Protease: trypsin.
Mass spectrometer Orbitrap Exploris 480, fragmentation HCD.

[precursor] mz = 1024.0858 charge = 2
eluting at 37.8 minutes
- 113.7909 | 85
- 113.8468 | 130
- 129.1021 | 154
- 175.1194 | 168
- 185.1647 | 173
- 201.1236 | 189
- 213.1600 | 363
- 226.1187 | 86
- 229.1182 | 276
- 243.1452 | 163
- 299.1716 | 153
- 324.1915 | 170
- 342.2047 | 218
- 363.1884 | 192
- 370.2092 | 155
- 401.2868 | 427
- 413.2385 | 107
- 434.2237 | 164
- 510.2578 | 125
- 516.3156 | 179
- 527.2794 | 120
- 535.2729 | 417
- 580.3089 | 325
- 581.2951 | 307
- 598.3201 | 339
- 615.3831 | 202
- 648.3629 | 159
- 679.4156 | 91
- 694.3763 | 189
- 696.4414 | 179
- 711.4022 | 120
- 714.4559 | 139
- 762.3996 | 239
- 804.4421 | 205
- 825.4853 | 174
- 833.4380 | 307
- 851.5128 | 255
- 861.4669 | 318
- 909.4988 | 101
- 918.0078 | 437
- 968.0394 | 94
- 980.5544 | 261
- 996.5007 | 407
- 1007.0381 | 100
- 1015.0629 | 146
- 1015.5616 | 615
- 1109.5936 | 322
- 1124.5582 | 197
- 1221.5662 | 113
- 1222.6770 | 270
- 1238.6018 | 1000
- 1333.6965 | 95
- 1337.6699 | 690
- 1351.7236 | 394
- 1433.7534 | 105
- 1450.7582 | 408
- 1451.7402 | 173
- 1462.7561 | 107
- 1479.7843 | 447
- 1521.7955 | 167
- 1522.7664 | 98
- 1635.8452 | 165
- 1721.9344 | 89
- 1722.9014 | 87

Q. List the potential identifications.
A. IVINKQELEEHVVDLLR, very high

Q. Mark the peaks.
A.
175.12: y1+
401.29: y3+
516.32: y4+
615.38: y5+
714.46: y6+
851.51: y7+
980.55: y8+
1109.59: y9+
1222.68: y10+
1351.72: y11+
1479.78: y12+
804.44: y13++
1721.93: y14+
861.47: y14++
918.01: y15++
213.16: b2+
696.44: b6+
825.49: b7+
1462.76: y12-NH3+
909.50: y15-NH3++
679.42: b6-NH3+
185.16: a2+
1015.56: precursor-NH3++
243.15: internal-NK
Another precursor seems to contribute: EVLANALVNQYANITASEK [z=2] - b2+ 229.12, b3+ 342.20, y3+ 363.19, b4+ 413.24, y4+ 434.22, b5+ 527.28, y5+ 535.27, b6+ 598.32, b7+ 711.40, y7+ 762.40, y8+ 833.44, y9+ 996.50, y10+ 1124.56, y11+ 1238.60, y12+ 1337.67, y13+ 1450.76, y14+ 1521.80, y15+ 1635.85